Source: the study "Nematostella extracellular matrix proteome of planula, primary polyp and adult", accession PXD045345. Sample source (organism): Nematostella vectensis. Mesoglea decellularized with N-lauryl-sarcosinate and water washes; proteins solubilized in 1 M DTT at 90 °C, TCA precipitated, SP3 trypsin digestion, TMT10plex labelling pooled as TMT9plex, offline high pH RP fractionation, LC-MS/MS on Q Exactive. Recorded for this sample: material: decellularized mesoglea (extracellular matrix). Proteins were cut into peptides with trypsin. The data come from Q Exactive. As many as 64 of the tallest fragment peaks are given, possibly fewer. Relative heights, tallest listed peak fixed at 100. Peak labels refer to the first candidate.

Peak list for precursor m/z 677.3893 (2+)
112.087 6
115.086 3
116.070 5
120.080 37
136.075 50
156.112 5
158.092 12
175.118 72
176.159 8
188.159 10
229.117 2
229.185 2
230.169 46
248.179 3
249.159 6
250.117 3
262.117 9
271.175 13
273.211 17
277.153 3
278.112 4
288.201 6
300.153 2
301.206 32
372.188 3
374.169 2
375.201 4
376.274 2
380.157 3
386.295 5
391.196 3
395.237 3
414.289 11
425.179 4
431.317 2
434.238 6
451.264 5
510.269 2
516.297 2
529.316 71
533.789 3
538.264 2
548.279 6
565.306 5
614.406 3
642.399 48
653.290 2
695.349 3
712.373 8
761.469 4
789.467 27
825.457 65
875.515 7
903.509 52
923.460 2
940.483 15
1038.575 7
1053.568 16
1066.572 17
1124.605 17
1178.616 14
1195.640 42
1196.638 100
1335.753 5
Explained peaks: y1+ at 175.12; y2+ at 288.20; y3+ at 451.26; y4+ at 565.31; y5+ at 712.37; y6+ at 825.46; y7+ at 940.48; y8+ at 1053.57; b1+ at 301.21; b2+ at 414.29; b3+ at 529.32; b4+ at 642.40; b5+ at 789.47; b6+ at 903.51; b7+ at 1066.57; y1-NH3+ at 158.09; y2-NH3+ at 271.18; y3-NH3+ at 434.24; y4-NH3+ at 548.28; y5-NH3+ at 695.35; y7-NH3+ at 923.46; a1+ at 273.21; a2+ at 386.30; a4+ at 614.41; a5+ at 761.47; a6+ at 875.52; a7+ at 1038.58; internal LD at 229.12; internal YL-CO at 249.16; internal NY-CO at 250.12; internal FN at 262.12; internal YL at 277.15; internal NY at 278.11; internal IFN at 375.20; internal NYL at 391.20; internal FNY at 425.18; internal IFNY at 538.26; immonium R-NH3 at 112.09; immonium F at 120.08; immonium Y at 136.08; whole tag at 230.17
Top candidate: [+229.1629]-ALDIFNYLR (confidence 0.99)
Modifications: a TMT 6/10/11-plex tag on the N-terminus | Cleavages seen: 8 of 8 | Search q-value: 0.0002 | From protein: I-kappa-B (A7UNT3) | Protein positions: 172-180 | Taxon: Nematostella vectensis | Order taken from the database: none